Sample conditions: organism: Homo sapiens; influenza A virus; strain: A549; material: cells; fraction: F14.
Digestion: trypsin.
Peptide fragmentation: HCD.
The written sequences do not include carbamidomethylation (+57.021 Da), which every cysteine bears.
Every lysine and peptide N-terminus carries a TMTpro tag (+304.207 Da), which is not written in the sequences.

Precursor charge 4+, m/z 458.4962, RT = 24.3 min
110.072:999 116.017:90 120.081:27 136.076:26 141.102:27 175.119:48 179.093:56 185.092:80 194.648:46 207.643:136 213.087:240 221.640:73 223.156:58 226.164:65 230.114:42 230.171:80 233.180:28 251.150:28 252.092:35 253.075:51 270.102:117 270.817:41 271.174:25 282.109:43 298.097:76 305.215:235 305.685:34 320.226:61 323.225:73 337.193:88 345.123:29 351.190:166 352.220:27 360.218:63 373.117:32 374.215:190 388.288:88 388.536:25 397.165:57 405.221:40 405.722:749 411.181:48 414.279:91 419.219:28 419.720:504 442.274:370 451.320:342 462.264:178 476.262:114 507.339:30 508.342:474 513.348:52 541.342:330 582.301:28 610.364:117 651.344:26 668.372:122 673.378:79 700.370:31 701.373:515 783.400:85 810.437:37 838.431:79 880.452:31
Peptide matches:
#1 HVCHIPDCGK: almost certain, 99%
Formula: C66[13C]14H129N19[15N]4O21S2
Calculated monoisotopic mass: 1829.9526 Da
Precursor mass error: +1.7 ppm
Cleavages seen: 9 of 9
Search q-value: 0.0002
Protein match: Transcription factor Sp2 (SP2, Q02086)
Residues: 525-534
Residues the ladder does not order: none
Explained peaks:
- Imm-H, 110.072
- PD-CO internal, 185.092
- PD internal, 213.087
- b1++, 221.640
- HI-CO internal, 223.156
- y1++, 226.164
- HI internal, 251.150
- CH-CO internal, 270.102
- b2++, 271.174
- CH internal, 298.097
- cleaved tag, 305.215
- b3++, 351.190
- PDC internal, 373.117
- b7+++, 388.536
- VCH internal, 397.165
- CHI internal, 411.181
- a1, 414.279
- b4++, 419.720
- b1, 442.274
- y1, 451.320
- b5++, 476.262
- y2, 508.342
- a2, 513.348
- b2, 541.342
- b7++, 582.301
- y3-NH3, 651.344
- y3, 668.372
- a3, 673.378
- b3, 701.373
- y4, 783.400
- a4, 810.437
- b4, 838.431
- y5, 880.452